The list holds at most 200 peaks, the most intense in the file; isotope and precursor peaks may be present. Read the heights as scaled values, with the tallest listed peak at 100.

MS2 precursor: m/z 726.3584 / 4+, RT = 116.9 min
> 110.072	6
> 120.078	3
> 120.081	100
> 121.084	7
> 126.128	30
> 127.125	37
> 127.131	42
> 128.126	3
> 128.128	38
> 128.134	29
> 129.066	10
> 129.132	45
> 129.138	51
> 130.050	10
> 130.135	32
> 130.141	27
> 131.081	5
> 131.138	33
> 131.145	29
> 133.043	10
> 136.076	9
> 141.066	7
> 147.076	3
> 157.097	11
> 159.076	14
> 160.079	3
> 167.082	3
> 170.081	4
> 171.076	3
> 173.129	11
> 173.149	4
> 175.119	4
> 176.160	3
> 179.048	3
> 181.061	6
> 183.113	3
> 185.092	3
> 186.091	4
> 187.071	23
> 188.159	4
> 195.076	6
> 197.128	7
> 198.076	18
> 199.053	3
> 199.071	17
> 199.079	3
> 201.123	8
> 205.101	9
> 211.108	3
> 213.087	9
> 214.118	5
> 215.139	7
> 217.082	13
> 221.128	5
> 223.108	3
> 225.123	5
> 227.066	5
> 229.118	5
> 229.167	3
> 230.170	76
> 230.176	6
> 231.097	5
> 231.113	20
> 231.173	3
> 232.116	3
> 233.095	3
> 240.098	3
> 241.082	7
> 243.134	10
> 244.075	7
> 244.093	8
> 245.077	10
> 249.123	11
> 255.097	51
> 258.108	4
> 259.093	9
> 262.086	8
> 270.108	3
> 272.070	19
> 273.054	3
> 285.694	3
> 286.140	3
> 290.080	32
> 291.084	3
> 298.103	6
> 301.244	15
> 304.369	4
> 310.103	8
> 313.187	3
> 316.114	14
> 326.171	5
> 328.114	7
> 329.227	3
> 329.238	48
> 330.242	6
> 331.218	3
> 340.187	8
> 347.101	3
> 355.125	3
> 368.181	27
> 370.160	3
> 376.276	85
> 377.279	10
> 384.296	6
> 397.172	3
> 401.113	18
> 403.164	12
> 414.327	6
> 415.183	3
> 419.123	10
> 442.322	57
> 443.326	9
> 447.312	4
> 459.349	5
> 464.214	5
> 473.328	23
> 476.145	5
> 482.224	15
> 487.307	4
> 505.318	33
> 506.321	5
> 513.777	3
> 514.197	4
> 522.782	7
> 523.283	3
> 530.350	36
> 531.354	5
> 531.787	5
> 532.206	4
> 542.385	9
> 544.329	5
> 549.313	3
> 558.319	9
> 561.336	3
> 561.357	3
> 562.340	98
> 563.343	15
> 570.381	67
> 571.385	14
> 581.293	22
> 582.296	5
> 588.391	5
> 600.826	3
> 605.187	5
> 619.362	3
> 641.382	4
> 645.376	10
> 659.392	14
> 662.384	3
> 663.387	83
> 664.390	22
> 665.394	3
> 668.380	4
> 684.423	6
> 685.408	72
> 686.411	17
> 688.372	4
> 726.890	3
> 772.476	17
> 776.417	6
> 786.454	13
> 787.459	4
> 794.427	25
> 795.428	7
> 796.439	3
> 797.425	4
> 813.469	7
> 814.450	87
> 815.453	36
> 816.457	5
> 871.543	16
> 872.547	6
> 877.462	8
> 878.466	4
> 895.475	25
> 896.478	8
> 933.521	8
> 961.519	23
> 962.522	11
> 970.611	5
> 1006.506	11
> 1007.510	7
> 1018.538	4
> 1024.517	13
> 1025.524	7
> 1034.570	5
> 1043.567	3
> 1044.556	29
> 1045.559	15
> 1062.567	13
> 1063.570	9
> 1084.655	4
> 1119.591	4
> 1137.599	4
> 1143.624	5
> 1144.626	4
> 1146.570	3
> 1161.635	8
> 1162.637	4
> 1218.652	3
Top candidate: [TMT6plex]-VIQN[Deamidated]EFTVGEEC[Carbamidomethyl]ELETMTGEK[TMT6plex], very strong, 98%
Mods: a TMT 6/10/11-plex tag on the N-terminus, deamidation on N4, carbamidomethylation on C12 and a TMT 6/10/11-plex tag on K21; Elemental formula: C118[13C]8H202N26[15N]2O45S2; Matched intensity: 77%; Backbone bonds with an ion: 17 of 20; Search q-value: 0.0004; Observed mass: 2901.404 Da
Fragment matches: 120.081 imm. F, 121.084 imm. F iso1, 126.128 tag reporter, 127.125 tag reporter, 127.131 tag reporter, 128.126 tag reporter, 128.128 tag reporter, 128.134 tag reporter, 129.132 tag reporter, 129.138 tag reporter, 130.135 tag reporter, 130.141 tag reporter, 131.081 int(TG-CO), 131.138 tag reporter, 131.145 tag reporter, 133.043 imm. C(cam), 141.066 int(TG-H2O), 157.097 int(VG), 159.076 int(TG), 160.079 int(TG) iso1, 173.129 int(TV-CO), 183.113 int(TV-H2O), 187.071 int(GE), 201.123 int(TV), 205.101 int(TM-CO), 213.087 int(ET-H2O), 215.139 int(EL-CO), 217.082 int(N[Deamidated]E-CO), 221.128 int(FT-CO), 225.123 int(EL-H2O), 227.066 int(N[Deamidated]E-H2O), 230.170 tag ion, 231.097 int(ET), 231.113 int(FT-H2O), 232.116 int(FT-H2O) iso1, 233.095 int(TM), 241.082 int(EE-H2O), 243.134 int(EL), 244.093 int(QN[Deamidated]), 245.077 int(N[Deamidated]E), 249.123 int(FT), 259.093 int(EE), 262.086 int(EC[Carbamidomethyl]-CO), 272.070 int(EC[Carbamidomethyl]-H2O), 286.140 int(VGE), 290.080 int(EC[Carbamidomethyl]), 291.084 int(EC[Carbamidomethyl]) iso1, 298.103 int(GEE-H2O), 301.244 a1, 316.114 int(GEE), 329.238 b1, 330.242 b1 iso1, 376.276 y1, 377.279 y1 iso1, 401.113 int(EEC[Carbamidomethyl]-H2O), 403.164 int(C[Carbamidomethyl]EL), 414.327 a2, 415.183 int(VGEE), 419.123 int(EEC[Carbamidomethyl]), 442.322 b2, 443.326 b2 iso1, 476.145 int(GEEC[Carbamidomethyl]), 487.307 y2-H2O, 505.318 y2, 506.321 y2 iso1, 532.206 int(EC[Carbamidomethyl]EL), 542.385 a3, 544.329 y3-H2O, 562.340 y3, 563.343 y3 iso1, 570.381 b3, 571.385 b3 iso1, 645.376 y4-H2O, 663.387 y4, 664.390 y4 iso1, 665.394 y4 iso2, 668.380 b4-NH3, 685.408 b4, 686.411 b4 iso1, 776.417 y5-H2O, 786.454 a5, 787.459 a5 iso1, 794.427 y5, 795.428 y5 iso1, 796.439 y5 iso2, 797.425 b5-NH3, 814.450 b5, 815.453 b5 iso1, 816.457 b5 iso2, 877.462 y6-H2O, 878.466 y6-H2O iso1, 895.475 y6, 896.478 y6 iso1, 933.521 a6, 961.519 b6, 962.522 b6 iso1, 1006.506 y7-H2O, 1007.510 y7-H2O iso1, 1024.517 y7, 1025.524 y7 iso1, 1034.570 a7, 1044.556 b7-H2O, 1045.559 b7-H2O iso1, 1062.567 b7, 1063.570 b7 iso1, 1119.591 y8-H2O, 1137.599 y8, 1143.624 b8-H2O, 1144.626 b8-H2O iso1, 1161.635 b8, 1162.637 b8 iso1, 1218.652 b9

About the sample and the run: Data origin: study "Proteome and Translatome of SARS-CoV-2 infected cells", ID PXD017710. Organism(s): Homo sapiens. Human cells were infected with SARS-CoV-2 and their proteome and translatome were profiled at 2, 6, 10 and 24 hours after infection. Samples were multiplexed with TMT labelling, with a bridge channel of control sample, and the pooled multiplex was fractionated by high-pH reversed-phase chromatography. Conditions of this sample: run type: fraction series; material: cells; fraction: 2. Proteolytic enzyme: trypsin. Instrument: Q Exactive HF (fragmentation by HCD).